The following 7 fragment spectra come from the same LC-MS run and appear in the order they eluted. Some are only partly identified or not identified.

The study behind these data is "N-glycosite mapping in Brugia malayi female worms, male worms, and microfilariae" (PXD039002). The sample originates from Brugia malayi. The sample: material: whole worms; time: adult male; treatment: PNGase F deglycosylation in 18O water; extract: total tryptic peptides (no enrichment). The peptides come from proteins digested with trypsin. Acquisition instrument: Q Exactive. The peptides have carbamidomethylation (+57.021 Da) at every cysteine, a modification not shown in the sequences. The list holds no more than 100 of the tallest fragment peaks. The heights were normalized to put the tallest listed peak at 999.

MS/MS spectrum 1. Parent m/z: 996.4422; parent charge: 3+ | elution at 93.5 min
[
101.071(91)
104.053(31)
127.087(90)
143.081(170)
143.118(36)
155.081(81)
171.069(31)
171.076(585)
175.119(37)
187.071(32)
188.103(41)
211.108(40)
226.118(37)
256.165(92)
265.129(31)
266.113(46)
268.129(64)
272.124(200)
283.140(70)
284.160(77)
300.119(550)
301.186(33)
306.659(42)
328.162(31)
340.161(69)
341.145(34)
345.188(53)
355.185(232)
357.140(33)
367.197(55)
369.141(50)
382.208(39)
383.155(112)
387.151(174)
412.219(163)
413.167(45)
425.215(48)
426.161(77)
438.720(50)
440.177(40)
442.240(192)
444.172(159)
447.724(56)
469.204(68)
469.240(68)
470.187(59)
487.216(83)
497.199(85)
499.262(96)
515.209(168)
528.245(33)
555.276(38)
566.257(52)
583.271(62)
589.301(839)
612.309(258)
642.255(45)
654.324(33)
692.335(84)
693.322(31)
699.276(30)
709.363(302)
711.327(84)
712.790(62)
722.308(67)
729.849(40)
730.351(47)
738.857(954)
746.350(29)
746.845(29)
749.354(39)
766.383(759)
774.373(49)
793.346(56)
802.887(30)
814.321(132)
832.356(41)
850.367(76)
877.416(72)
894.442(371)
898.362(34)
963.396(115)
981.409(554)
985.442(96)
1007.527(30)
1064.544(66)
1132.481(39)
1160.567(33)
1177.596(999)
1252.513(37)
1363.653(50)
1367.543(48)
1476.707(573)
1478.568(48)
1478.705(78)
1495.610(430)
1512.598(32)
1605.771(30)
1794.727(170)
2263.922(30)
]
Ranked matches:
1. GPQGPP[Oxidation]GDAGM[Oxidation]P[Oxidation]GTDGAP[Oxidation]GEP[Oxidation]GIQGPP[Oxidation]GPP[Oxidation]GR	medium, 65%
Peaks accounted for:
m/z 175.119: y1
m/z 345.188: y3
m/z 442.240: y4
m/z 499.262: y5
m/z 612.309: y6
m/z 306.659: y6 2+
m/z 709.363: y7
m/z 355.185: y7 2+
m/z 766.383: y8
m/z 894.442: y9
m/z 447.724: y9 2+
m/z 1007.527: y10
m/z 1064.544: y11
m/z 1177.596: y12
m/z 589.301: y12 2+
m/z 1363.653: y14
m/z 1476.707: y15
m/z 738.857: y15 2+
m/z 774.373: y16 2+
m/z 802.887: y17 2+
m/z 155.081: b2
m/z 283.140: b3
m/z 340.161: b4
m/z 722.308: b8
m/z 793.346: b9
m/z 850.367: b10
m/z 328.162: y3-NH3
m/z 425.215: y4-NH3
m/z 692.335: y7-NH3
m/z 749.354: y8-NH3
m/z 877.416: y9-NH3
m/z 1160.567: y12-NH3
m/z 729.849: y15-H2O 2+
m/z 730.351: y15-NH3 2+
m/z 265.129: b3-H2O
m/z 266.113: b3-NH3
m/z 832.356: b10-H2O
m/z 127.087: a2
m/z 143.081: P[Oxidation]G-CO internal
m/z 171.076: P[Oxidation]G internal
m/z 187.071: DA internal
m/z 211.108: PP[Oxidation] internal
m/z 226.118: PQ internal
m/z 268.129: GPP[Oxidation] internal
m/z 272.124: P[Oxidation]GT internal
m/z 284.160: P[Oxidation]GI internal
m/z 300.119: P[Oxidation]GE internal
m/z 357.140: P[Oxidation]GDA internal
m/z 383.155: PP[Oxidation]GD internal
m/z 387.151: P[Oxidation]GTD internal
m/z 412.219: P[Oxidation]GIQ internal
m/z 413.167: P[Oxidation]GEP[Oxidation] internal
m/z 444.172: P[Oxidation]GTDG internal
m/z 469.240: P[Oxidation]GIQG internal
m/z 470.187: P[Oxidation]GEP[Oxidation]G internal
m/z 515.209: P[Oxidation]GTDGA internal
m/z 583.271: P[Oxidation]GEP[Oxidation]GI internal
m/z 101.071: immonium Q
m/z 104.053: immonium M

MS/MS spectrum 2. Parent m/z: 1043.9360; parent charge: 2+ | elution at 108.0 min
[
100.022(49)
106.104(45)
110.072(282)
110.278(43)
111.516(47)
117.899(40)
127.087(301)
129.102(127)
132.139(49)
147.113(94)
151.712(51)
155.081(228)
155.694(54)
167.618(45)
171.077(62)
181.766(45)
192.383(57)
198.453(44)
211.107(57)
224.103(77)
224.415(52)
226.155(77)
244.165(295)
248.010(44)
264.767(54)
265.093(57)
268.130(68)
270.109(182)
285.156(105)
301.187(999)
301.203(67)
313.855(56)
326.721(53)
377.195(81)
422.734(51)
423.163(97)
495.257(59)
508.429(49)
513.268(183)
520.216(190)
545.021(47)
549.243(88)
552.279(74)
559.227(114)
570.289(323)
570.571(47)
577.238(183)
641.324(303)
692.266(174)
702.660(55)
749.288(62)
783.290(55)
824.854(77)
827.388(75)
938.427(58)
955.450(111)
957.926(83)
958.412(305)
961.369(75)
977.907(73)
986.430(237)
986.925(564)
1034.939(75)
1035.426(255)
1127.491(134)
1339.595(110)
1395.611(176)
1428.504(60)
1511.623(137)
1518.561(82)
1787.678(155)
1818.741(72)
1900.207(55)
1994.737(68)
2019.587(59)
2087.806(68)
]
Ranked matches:
1. DGPP[Oxidation]GHDGPNGDQGEAGPDGPK	medium, 70%
Peaks accounted for:
m/z 147.113: y1
m/z 244.165: y2
m/z 301.187: y3
m/z 513.268: y5
m/z 570.289: y6
m/z 641.324: y7
m/z 827.388: y9
m/z 955.450: y10
m/z 1127.491: y12
m/z 1395.611: y15
m/z 957.926: y20 2+
m/z 986.430: y21 2+
m/z 270.109: b3
m/z 577.238: b6
m/z 692.266: b7
m/z 749.288: b8
m/z 129.102: y1-H2O
m/z 226.155: y2-H2O
m/z 495.257: y5-H2O
m/z 552.279: y6-H2O
m/z 938.427: y10-NH3
m/z 977.907: y21-NH3 2+
m/z 559.227: b6-H2O
m/z 549.243: a6
m/z 1034.939: precursor-H2O 2+
m/z 1035.426: precursor-NH3 2+
m/z 127.087: GP-CO internal
m/z 155.081: GP internal
m/z 171.077: P[Oxidation]G internal
m/z 211.107: PP[Oxidation] internal
m/z 268.130: GPP[Oxidation] internal
m/z 423.163: P[Oxidation]GHD internal
m/z 520.216: PP[Oxidation]GHD internal
m/z 110.072: immonium H

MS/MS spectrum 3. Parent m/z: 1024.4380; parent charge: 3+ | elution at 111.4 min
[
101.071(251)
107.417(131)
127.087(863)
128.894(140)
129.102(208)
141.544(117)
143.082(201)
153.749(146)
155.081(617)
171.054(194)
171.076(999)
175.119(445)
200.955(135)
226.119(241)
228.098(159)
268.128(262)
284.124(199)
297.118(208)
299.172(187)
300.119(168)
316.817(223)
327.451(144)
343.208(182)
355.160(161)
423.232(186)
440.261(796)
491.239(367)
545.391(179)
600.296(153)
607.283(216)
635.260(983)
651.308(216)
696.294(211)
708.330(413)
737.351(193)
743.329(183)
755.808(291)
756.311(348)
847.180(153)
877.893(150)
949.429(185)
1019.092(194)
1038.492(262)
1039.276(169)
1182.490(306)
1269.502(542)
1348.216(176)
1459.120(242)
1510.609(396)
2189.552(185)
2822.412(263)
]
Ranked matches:
1. GPP[Oxidation]GPTGQPGSP[Oxidation]GEQGQP[Oxidation]GAP[Oxidation]GSCDHCPPAR	very low, 35%
Peaks accounted for:
m/z 175.119: y1
m/z 343.208: y3
m/z 440.261: y4
m/z 600.296: y5
m/z 737.351: y6
m/z 1269.502: y11
m/z 635.260: y11 2+
m/z 1510.609: y14
m/z 755.808: y14 2+
m/z 1182.490: y23 2+
m/z 1459.120: y29 2+
m/z 155.081: b2
m/z 268.128: b3
m/z 708.330: b8
m/z 949.429: b11
m/z 423.232: y4-NH3
m/z 127.087: a2
m/z 143.082: P[Oxidation]G-CO internal
m/z 171.076: P[Oxidation]G internal
m/z 226.119: QP internal
m/z 300.119: P[Oxidation]GE internal
m/z 355.160: PGSP[Oxidation] internal
m/z 101.071: immonium Q
m/z 756.311: y14 2+ isotope

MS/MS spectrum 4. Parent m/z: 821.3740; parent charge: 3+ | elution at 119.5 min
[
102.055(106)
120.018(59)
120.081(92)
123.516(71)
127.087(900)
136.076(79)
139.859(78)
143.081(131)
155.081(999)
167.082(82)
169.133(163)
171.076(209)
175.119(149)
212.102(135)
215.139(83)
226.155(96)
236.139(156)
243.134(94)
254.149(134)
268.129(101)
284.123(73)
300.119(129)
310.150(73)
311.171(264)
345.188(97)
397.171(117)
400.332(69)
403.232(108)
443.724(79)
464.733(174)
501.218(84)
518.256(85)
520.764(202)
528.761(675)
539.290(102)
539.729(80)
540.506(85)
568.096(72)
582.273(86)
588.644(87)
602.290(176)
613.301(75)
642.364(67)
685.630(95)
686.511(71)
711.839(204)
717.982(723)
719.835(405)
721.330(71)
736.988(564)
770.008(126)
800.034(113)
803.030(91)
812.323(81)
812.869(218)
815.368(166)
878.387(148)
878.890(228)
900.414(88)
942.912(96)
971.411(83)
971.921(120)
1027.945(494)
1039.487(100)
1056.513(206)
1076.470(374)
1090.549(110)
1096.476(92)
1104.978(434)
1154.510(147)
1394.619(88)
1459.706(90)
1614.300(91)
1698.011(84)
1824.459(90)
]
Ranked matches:
1. GPVGPP[Oxidation]GEMGEP[Oxidation]GPDGAP[Oxidation]GRP[Oxidation]GSP[Oxidation]GR	medium, 70%
Peaks accounted for:
m/z 175.119: y1
m/z 345.188: y3
m/z 602.290: y6
m/z 464.733: y9 2+
m/z 1056.513: y11
m/z 528.761: y11 2+
m/z 719.835: y15 2+
m/z 812.869: y17 2+
m/z 878.387: y18 2+
m/z 942.912: y19 2+
m/z 971.411: y20 2+
m/z 1027.945: y21 2+
m/z 1076.470: y22 2+
m/z 1104.978: y23 2+
m/z 736.988: y23 3+
m/z 1154.510: y24 2+
m/z 770.008: y24 3+
m/z 155.081: b2
m/z 254.149: b3
m/z 311.171: b4
m/z 1039.487: y11-NH3
m/z 1096.476: y23-NH3 2+
m/z 236.139: b3-H2O
m/z 127.087: a2
m/z 226.155: a3
m/z 815.368: precursor-H2O 3+
m/z 143.081: P[Oxidation]G-CO internal
m/z 171.076: P[Oxidation]G internal
m/z 268.129: GPP[Oxidation] internal
m/z 300.119: P[Oxidation]GE internal
m/z 397.171: PP[Oxidation]GE internal
m/z 102.055: immonium E
m/z 878.890: y18 2+ isotope

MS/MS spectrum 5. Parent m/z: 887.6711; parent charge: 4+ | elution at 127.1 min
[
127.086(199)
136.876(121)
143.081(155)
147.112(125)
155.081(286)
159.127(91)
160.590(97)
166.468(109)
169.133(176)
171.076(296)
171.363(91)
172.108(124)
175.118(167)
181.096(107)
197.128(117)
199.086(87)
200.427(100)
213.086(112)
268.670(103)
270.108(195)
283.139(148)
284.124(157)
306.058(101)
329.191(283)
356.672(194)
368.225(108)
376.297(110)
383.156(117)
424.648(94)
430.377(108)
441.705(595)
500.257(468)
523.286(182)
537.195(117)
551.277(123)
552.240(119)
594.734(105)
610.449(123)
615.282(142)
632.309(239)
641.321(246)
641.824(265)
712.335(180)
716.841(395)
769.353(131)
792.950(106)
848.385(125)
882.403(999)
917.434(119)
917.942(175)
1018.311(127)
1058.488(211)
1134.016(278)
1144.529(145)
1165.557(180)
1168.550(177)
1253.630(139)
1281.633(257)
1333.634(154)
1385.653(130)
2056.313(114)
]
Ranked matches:
1. GEP[Oxidation]GRPASSTP[Oxidation]VLPGDPGQPGEP[Oxidation]GPP[Oxidation]GLP[Oxidation]GPDGNPGR	very low, 20%
2. GEP[Oxidation]GRP[Oxidation]ASSTPVLPGDPGQPGEP[Oxidation]GPP[Oxidation]GLP[Oxidation]GPDGNPGR	very low, 20%
Same sequence; the site is what is uncertain.
Peaks accounted for for the first candidate:
m/z 175.118: y1
m/z 329.191: y3
m/z 500.257: y5
m/z 615.282: y6
m/z 712.335: y7
m/z 356.672: y7 2+
m/z 769.353: y8
m/z 882.403: y9
m/z 441.705: y9 2+
m/z 1165.557: y12
m/z 716.841: y15 2+
m/z 1134.016: y24 2+
m/z 1168.550: b12
m/z 1281.633: b13
m/z 641.321: b13 2+
m/z 1058.488: b22 2+
m/z 1333.634: b28 2+
m/z 127.086: PG-CO internal
m/z 143.081: P[Oxidation]G-CO internal
m/z 155.081: PG internal
m/z 171.076: P[Oxidation]G internal
m/z 213.086: DP internal
m/z 270.108: PGD internal
m/z 283.139: PGQ internal
m/z 284.124: PGE internal
m/z 383.156: P[Oxidation]GPD internal
m/z 551.277: P[Oxidation]GPP[Oxidation]GL internal
m/z 552.240: PGDPGQ internal
m/z 641.824: b13 2+ isotope

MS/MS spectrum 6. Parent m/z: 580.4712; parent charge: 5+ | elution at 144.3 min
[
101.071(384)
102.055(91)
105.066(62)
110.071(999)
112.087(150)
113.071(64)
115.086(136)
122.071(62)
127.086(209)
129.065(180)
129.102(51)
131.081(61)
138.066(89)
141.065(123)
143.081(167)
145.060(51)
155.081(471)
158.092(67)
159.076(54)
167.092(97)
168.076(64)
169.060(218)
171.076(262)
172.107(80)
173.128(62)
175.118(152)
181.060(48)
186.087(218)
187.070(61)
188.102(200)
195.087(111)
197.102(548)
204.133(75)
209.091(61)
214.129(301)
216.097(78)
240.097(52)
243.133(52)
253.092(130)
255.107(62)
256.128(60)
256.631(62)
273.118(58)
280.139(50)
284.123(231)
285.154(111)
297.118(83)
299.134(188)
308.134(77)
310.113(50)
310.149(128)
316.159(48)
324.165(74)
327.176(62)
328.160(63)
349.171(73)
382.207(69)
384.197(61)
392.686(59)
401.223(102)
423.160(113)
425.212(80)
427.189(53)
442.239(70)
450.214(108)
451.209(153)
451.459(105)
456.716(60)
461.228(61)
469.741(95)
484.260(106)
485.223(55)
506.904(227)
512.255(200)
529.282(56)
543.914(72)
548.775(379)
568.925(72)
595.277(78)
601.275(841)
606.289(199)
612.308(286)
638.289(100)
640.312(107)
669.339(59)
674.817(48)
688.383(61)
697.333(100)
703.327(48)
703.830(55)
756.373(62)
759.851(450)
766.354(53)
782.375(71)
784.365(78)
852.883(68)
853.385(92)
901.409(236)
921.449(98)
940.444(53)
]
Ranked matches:
1. GRP[Oxidation]GQQGSQGQPGEP[Oxidation]GHDGTP[Oxidation]GRP[Oxidation]GPP[Oxidation]GR	medium, 70%
Peaks accounted for:
m/z 175.118: y1
m/z 442.239: y4
m/z 612.308: y6
m/z 469.741: y9 2+
m/z 548.775: y11 2+
m/z 606.289: y12 2+
m/z 674.817: y13 2+
m/z 450.214: y13 3+
m/z 703.327: y14 2+
m/z 759.851: y15 2+
m/z 506.904: y15 3+
m/z 852.883: y17 2+
m/z 568.925: y17 3+
m/z 901.409: y18 2+
m/z 601.275: y18 3+
m/z 214.129: b2
m/z 327.176: b3
m/z 384.197: b4
m/z 512.255: b5
m/z 256.631: b5 2+
m/z 640.312: b6
m/z 697.333: b7
m/z 349.171: b7 2+
m/z 784.365: b8
m/z 392.686: b8 2+
m/z 456.716: b9 2+
m/z 485.223: b10 2+
m/z 158.092: y1-NH3
m/z 328.160: y3-NH3
m/z 425.212: y4-NH3
m/z 595.277: y6-NH3
m/z 921.449: y9-NH3
m/z 461.228: y9-NH3 2+
m/z 197.102: b2-NH3
m/z 310.149: b3-NH3
m/z 766.354: b8-H2O
m/z 484.260: a5
m/z 669.339: a7
m/z 756.373: a8
m/z 127.086: PG-CO internal
m/z 131.081: GT-CO internal
m/z 141.065: GT-H2O internal
m/z 143.081: P[Oxidation]G-CO internal
m/z 145.060: GS internal
m/z 155.081: PG internal
m/z 159.076: GT internal
m/z 167.092: GH-CO internal
m/z 169.060: GE-H2O internal
m/z 171.076: P[Oxidation]G internal
m/z 186.087: GQ internal
m/z 187.070: GE internal
m/z 188.102: SQ-CO internal
m/z 195.087: GH internal
m/z 216.097: SQ internal
m/z 253.092: HD internal
m/z 255.107: QGS-H2O internal
m/z 273.118: QGS internal
m/z 284.123: PGE internal
m/z 299.134: P[Oxidation]GQ internal
m/z 308.134: P[Oxidation]GH internal
m/z 310.113: GHD internal
m/z 423.160: P[Oxidation]GHD internal
m/z 427.189: P[Oxidation]GQQ internal
m/z 101.071: immonium Q
m/z 102.055: immonium E
m/z 110.071: immonium H
m/z 112.087: immonium R-NH3
m/z 703.830: y14 2+ isotope
m/z 853.385: y17 2+ isotope

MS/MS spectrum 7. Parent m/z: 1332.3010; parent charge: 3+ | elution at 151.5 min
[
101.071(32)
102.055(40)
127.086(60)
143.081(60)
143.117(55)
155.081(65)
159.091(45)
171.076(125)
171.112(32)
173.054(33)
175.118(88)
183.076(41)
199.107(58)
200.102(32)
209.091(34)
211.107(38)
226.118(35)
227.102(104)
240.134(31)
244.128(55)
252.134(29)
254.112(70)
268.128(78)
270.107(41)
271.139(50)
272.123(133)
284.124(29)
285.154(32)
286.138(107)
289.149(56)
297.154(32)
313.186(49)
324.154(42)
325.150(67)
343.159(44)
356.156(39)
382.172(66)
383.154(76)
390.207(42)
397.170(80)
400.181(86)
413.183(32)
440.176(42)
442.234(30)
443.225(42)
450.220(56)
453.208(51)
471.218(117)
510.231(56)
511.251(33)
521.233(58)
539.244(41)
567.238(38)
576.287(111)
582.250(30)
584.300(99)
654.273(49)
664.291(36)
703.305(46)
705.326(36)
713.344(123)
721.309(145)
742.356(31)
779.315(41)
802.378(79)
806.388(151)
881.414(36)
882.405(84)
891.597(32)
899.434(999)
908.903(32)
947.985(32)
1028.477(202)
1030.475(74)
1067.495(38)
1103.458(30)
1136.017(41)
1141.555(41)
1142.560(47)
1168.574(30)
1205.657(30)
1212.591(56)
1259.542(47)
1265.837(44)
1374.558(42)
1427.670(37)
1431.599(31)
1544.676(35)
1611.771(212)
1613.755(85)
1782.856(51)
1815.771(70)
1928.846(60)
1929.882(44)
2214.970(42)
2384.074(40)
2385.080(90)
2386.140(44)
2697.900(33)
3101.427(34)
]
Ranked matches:
1. GPP[Oxidation]GPP[Oxidation]GEP[Oxidation]GPDGVDGIDGVIGDIGLP[Oxidation]GTQAIEPPEWSQR	medium, 65%
2. GP[Oxidation]PGPP[Oxidation]GEP[Oxidation]GPDGVDGIDGVIGDIGLP[Oxidation]GTQAIEPPEWSQR	very low, 5%
Same sequence; the site is what is uncertain.
Peaks accounted for for the first candidate:
m/z 175.118: y1
m/z 390.207: y3
m/z 576.287: y4
m/z 705.326: y5
m/z 802.378: y6
m/z 899.434: y7
m/z 450.220: y7 2+
m/z 1028.477: y8
m/z 1141.555: y9
m/z 1212.591: y10
m/z 1611.771: y14
m/z 806.388: y14 2+
m/z 947.985: y17 2+
m/z 155.081: b2
m/z 268.128: b3
m/z 325.150: b4
m/z 721.309: b8
m/z 1103.458: b12
m/z 1259.542: b14
m/z 1374.558: b15
m/z 1431.599: b16
m/z 1544.676: b17
m/z 1815.771: b20
m/z 881.414: y7-H2O
m/z 882.405: y7-NH3
m/z 703.305: b8-H2O
m/z 127.086: a2
m/z 240.134: a3
m/z 297.154: a4
m/z 143.081: P[Oxidation]G-CO internal
m/z 143.117: GI-CO internal
m/z 171.076: P[Oxidation]G internal
m/z 171.112: GI internal
m/z 173.054: DG internal
m/z 199.107: EP-CO internal
m/z 200.102: QA internal
m/z 209.091: EP-H2O internal
m/z 211.107: PP[Oxidation] internal
m/z 227.102: EP internal
m/z 270.107: GPD internal
m/z 272.123: DGV internal
m/z 286.138: DGI internal
m/z 313.186: QAI internal
m/z 324.154: EPP internal
m/z 343.159: GIDG internal
m/z 383.154: P[Oxidation]GPD internal
m/z 397.170: PP[Oxidation]GE internal
m/z 400.181: P[Oxidation]GTQ internal
m/z 413.183: PEW internal
m/z 440.176: P[Oxidation]GPDG internal
m/z 471.218: P[Oxidation]GTQA internal
m/z 510.231: PPEW internal
m/z 539.244: P[Oxidation]GPDGV internal
m/z 567.238: P[Oxidation]GPP[Oxidation]GE internal
m/z 584.300: P[Oxidation]GTQAI internal
m/z 101.071: immonium Q
m/z 102.055: immonium E
m/z 159.091: immonium W
m/z 1142.560: y9 isotope